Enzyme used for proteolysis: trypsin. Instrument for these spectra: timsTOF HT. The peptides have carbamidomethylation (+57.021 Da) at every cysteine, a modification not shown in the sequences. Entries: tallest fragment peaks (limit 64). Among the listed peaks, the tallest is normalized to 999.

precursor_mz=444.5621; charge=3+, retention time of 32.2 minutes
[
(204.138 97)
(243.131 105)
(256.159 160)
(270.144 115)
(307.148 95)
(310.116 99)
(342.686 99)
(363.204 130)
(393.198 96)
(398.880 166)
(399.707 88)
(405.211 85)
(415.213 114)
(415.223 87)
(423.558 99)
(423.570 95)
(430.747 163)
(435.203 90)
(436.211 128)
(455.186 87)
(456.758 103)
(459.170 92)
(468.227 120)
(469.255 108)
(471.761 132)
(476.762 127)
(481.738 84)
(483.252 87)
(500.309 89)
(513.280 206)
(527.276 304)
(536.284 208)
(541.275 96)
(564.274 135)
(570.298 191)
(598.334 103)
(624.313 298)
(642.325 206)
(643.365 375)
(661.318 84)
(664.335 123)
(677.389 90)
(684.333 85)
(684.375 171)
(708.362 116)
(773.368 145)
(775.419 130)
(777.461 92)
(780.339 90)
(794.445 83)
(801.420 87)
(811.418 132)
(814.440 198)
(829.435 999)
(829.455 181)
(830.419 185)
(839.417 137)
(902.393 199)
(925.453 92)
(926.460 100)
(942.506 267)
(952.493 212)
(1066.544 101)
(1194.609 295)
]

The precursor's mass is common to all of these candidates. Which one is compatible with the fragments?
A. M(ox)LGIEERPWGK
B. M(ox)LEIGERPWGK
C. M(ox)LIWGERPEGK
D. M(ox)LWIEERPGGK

Candidate B.

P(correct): 98%
Peak labels: {"y2": 204.138, "y5": 643.365, "y7": 829.435, "y7++": 415.223, "y8": 942.506, "y8++": 471.761, "y9++": 536.284, "y4-H2O": 469.255, "y7-H2O": 811.418, "y9-H2O++": 527.276, "b8-NH3": 925.453, "b8-NH3 isotope": 926.460}